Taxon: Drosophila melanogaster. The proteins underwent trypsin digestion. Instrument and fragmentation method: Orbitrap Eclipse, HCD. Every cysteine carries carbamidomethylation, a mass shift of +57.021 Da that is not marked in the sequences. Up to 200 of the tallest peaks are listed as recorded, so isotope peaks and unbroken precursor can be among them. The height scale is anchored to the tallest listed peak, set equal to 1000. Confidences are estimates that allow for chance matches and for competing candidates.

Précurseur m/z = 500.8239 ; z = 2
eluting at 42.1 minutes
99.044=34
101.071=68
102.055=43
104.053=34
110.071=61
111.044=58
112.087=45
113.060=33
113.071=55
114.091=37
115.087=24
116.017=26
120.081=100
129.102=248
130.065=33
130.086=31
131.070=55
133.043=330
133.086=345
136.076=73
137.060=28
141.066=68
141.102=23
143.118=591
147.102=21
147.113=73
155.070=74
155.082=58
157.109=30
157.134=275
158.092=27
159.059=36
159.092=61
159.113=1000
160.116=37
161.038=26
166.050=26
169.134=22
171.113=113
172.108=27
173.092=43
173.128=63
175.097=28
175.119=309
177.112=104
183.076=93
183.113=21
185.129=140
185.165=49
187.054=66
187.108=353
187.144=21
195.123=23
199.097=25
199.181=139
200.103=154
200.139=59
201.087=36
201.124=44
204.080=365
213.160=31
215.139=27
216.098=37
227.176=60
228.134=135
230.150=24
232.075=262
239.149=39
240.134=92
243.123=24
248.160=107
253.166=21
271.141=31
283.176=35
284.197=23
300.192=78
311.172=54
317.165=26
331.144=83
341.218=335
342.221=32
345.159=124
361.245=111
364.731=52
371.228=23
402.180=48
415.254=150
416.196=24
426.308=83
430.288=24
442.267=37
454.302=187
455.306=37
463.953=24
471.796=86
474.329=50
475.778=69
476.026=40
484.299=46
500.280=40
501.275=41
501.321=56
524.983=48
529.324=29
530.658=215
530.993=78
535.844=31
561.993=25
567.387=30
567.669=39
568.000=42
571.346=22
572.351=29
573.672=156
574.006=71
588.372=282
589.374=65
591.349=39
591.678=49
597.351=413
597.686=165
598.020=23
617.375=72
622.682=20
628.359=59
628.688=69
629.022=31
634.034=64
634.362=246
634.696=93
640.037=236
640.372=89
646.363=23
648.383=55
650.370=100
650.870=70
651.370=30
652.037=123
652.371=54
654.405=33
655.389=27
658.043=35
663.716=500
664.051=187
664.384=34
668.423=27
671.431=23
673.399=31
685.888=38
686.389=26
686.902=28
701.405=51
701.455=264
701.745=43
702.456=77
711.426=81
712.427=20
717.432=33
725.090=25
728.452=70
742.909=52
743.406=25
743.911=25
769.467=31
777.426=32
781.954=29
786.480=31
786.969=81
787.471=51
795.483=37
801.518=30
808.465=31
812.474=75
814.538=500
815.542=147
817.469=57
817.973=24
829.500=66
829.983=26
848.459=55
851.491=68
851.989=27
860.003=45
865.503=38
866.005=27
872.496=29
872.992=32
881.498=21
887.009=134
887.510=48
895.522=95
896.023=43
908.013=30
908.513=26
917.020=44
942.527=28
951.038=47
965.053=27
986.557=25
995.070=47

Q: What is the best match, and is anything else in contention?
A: SVLINIITK (confidence 99%)

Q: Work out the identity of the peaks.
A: 147.11 y1, 248.16 y2, 361.25 y3, 474.33 y4, 588.37 y5, 701.46 y6, 814.54 y7, 187.11 b2, 300.19 b3, 129.10 y1-H2O, 130.09 y1-NH3, 230.15 y2-H2O, 571.35 y5-NH3, 159.11 a2, 341.22 internal LIN, 442.27 internal NIIT, 454.30 internal LINI, 160.12 a2 M+1, 342.22 internal LIN M+1, 455.31 internal LINI M+1, 589.37 y5 M+1, 702.46 y6 M+1, 815.54 y7 M+1

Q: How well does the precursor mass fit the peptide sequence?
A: Calc. m/z 500.8237, error +0.4 ppm.

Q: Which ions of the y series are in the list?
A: y1, y2, y3, y4, y5, y6 and y7.

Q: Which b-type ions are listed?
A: b2 and b3.